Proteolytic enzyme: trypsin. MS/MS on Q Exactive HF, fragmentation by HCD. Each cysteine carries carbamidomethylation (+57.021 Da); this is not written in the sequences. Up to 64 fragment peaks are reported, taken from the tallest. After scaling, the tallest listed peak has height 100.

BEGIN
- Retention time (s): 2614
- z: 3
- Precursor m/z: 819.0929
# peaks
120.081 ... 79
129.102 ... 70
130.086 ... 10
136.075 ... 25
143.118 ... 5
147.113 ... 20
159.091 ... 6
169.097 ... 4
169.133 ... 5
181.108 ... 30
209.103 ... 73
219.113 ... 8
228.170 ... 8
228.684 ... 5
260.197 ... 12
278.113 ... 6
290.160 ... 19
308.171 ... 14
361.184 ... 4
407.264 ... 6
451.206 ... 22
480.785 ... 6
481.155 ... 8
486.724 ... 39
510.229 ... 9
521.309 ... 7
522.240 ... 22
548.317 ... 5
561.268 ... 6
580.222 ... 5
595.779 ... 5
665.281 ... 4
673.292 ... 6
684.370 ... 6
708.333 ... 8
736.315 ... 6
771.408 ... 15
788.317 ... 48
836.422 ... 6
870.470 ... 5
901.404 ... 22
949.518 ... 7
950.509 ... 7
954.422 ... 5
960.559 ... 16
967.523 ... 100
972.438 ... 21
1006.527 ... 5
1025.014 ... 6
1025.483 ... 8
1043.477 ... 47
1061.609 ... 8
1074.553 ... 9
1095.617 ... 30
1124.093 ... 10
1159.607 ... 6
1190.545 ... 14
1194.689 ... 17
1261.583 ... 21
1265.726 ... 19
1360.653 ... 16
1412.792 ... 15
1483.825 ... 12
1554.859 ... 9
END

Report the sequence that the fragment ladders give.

The precursor, m/z 819.0929 with charge state 3+, has neutral mass 2454.257 Da.

y-ion series, C-terminus onward, starting at 19.018 (water plus a proton):
y1 147.113: +128.095 = K
y2 260.197: +113.084 = L/I
y3 407.264: +147.067 = F
y4 521.309: +114.045 = N
y5 684.370: +163.061 = Y
y6 771.408: +87.038 = S
y7 870.470: +99.062 = V
y8 967.523: +97.053 = P
y9 1095.617: +128.094 = K
y10 1194.689: +99.072 = V
y11 1265.726: +71.037 = A
y12 1412.792: +147.066 = F
y13 1483.825: +71.033 = A
y14 1554.859: +71.034 = A
MH+ exceeds the last y ion by 900.41, corresponding to an unassigned stretch

b ions: N-terminus first, starting mass one proton (1.007):
b2 209.103: +208.096 = possibly A + H (order not shown)
b3 308.171: +99.068 = V
b5 510.229: +202.058 = possibly A + M, or D + S (order not shown)
b6 673.292: +163.063 = Y
b7 788.317: +115.025 = D
b8 901.404: +113.087 = L/I
b9 972.438: +71.034 = A
b10 1043.477: +71.039 = A
b11 1190.545: +147.068 = F
b12 1261.583: +71.038 = A
b13 1360.653: +99.070 = V

Partial sequence: {208.096}V{202.058}YDLAAFAVKPVSYNFLK. I and L are not distinguished.

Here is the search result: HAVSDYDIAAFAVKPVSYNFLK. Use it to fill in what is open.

- HA: calculated 208.096, observed 208.096
- SD: calculated 202.059, observed 202.058
Its calculated mass is 2454.258 Da, and the precursor gives 2454.257.

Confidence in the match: confident, 99%
Labelled peaks:
m/z 147.113: y1
m/z 260.197: y2
m/z 407.264: y3
m/z 521.309: y4
m/z 684.370: y5
m/z 771.408: y6
m/z 870.470: y7
m/z 967.523: y8
m/z 1095.617: y9
m/z 548.317: y9++
m/z 1194.689: y10
m/z 1265.726: y11
m/z 1412.792: y12
m/z 1483.825: y13
m/z 1554.859: y14
m/z 1074.553: y19++
m/z 1124.093: y20++
m/z 1159.607: y21++
m/z 209.103: b2
m/z 308.171: b3
m/z 510.229: b5
m/z 673.292: b6
m/z 788.317: b7
m/z 901.404: b8
m/z 451.206: b8++
m/z 972.438: b9
m/z 486.724: b9++
m/z 1043.477: b10
m/z 522.240: b10++
m/z 1190.545: b11
m/z 595.779: b11++
m/z 1261.583: b12
m/z 1360.653: b13
m/z 1025.014: b19++
m/z 129.102: y1-H2O
m/z 130.086: y1-NH3
m/z 949.518: y8-H2O
m/z 290.160: b3-H2O
m/z 954.422: b9-H2O
m/z 181.108: a2
m/z 219.113: int. AF
m/z 228.170: int. VK
m/z 278.113: int. YN
m/z 361.184: int. AAFA
m/z 481.155: int. SDYD
m/z 561.268: int. PVSYN
m/z 708.333: int. PVSYNF
m/z 120.081: immonium F
m/z 136.075: immonium Y